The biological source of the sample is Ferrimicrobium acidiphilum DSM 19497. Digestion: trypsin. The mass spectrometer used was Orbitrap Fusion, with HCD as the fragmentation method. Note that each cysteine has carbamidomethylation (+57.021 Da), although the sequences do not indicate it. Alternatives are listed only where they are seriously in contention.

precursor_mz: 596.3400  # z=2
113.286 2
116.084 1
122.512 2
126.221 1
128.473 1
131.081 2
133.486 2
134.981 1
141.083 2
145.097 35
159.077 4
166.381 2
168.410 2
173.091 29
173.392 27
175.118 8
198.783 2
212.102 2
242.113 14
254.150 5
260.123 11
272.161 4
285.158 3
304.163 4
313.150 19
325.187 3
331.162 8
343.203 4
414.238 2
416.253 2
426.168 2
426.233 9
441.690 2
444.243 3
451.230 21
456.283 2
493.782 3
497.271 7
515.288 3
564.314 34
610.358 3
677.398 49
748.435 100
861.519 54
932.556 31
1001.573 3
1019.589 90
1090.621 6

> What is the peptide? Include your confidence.
TASALALLFQ[Deamidated]R
P(correct): 0.99
Could also be: none found

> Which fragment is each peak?
y6 = 748.435, y9 = 1019.589, y7 = 861.519, y5 = 677.398, a2 = 145.097, y4 = 564.314, y8 = 932.556, b2 = 173.091, y3 = 451.230, b4-H2O = 313.150, b3-H2O = 242.113, b3 = 260.123, b5-H2O = 426.233, y1 = 175.118, b4 = 331.162, b6-H2O = 497.271, y10 = 1090.621, int(SAL-H2O) = 254.150, y2 = 304.163, int(SAL) = 272.161, int(AS) = 159.077, b5 = 444.243, b6 = 515.288, y9-H2O = 1001.573, b7-H2O = 610.358, a5 = 416.253, int(AS-CO) = 131.081

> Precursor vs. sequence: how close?
The calculated value is m/z 596.3402, and the resulting error is -0.4 ppm.